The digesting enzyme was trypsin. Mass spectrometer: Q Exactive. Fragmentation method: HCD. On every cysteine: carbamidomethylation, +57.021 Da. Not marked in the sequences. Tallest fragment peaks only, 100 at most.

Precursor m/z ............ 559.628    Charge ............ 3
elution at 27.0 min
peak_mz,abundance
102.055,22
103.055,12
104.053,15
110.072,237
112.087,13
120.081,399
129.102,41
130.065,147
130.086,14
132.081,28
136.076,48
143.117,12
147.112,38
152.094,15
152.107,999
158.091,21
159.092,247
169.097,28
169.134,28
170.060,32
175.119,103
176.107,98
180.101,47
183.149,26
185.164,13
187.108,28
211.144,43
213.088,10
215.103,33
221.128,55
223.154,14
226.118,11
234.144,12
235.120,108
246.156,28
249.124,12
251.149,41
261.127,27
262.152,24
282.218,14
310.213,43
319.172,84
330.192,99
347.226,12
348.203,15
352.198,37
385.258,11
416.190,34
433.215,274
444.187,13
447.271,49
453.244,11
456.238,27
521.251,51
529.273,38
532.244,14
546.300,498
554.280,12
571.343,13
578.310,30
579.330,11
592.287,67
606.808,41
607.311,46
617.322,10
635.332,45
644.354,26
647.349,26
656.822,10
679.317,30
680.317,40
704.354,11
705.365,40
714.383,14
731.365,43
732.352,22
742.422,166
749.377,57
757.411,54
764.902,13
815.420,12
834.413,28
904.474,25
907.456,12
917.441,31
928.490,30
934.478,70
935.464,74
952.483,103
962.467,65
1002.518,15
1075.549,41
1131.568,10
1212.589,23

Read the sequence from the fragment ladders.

Given a precursor m/z of 559.628 and a charge of 3+, the neutral mass equals 1675.862 Da.

The y series goes from the C-terminus, and its starting value is water plus a proton (19.018):
y1 175.119: +156.101 = R
y2 262.152: +87.033 = S
y3 319.172: +57.020 = G
y4 433.215: +114.043 = N
y5 546.300: +113.085 = L/I
y? 742.422: +196.122 = tentatively P + V, order unknown
y? 928.490: +186.068 = W
Remainder from the last y ion to MH+: 748.38 = an open gap

The b ions, taken from the N-terminus, build up from a proton (1.007):
b2 235.120: +234.113 = tentatively A + Y, or F + S, or H + P, order unknown
b3 348.203: +113.083 = L/I
b4 447.271: +99.068 = V
b5 578.310: +131.039 = M
b6 635.332: +57.022 = G
b7 749.377: +114.045 = N
b8 935.464: +186.087 = W
b? 1131.568: +196.104 = tentatively P + V, order unknown

Putting the steps together: [234.113]LVMGNW[196.104]LNGSR. This is not a full sequence. Read L as L or I.

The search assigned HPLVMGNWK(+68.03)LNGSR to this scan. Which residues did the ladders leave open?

234.113 Da is HP, whose residues add up to 234.112.
196.104 Da is K(+68.03), whose residues add up to 196.121.
Total: 1675.862 Da calculated, 1675.862 Da from the precursor.

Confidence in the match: 0.99
Matched peaks:
| m/z | ion |
|---|---|
| 104.053 | imm. M |
| 110.072 | imm. H |
| 112.087 | imm. R-NH3 |
| 158.091 | y1-NH3 |
| 159.092 | imm. W |
| 175.119 | y1 |
| 183.149 | internal PL-CO |
| 211.144 | internal PL |
| 235.120 | b2 |
| 262.152 | y2 |
| 282.218 | internal K(+68.03)L-CO |
| 310.213 | internal K(+68.03)L |
| 319.172 | y3 |
| 330.192 | b3-H2O |
| 348.203 | b3 |
| 416.190 | y4-NH3 |
| 433.215 | y4 |
| 447.271 | b4 |
| 456.238 | y7-NH3(2+) |
| 529.273 | y5-NH3 |
| 546.300 | y5 |
| 578.310 | b5 |
| 606.808 | y10-H2O(2+) |
| 607.311 | y10-H2O(2+)+i |
| 617.322 | b6-H2O |
| 635.332 | b6 |
| 656.822 | y11-NH3(2+) |
| 731.365 | b7-H2O |
| 732.352 | b7-NH3 |
| 742.422 | y6 |
| 749.377 | b7 |
| 907.456 | a8 |
| 917.441 | b8-H2O |
| 928.490 | y7 |
| 935.464 | b8 |
| 1131.568 | b9 |
| 1212.589 | y10-H2O |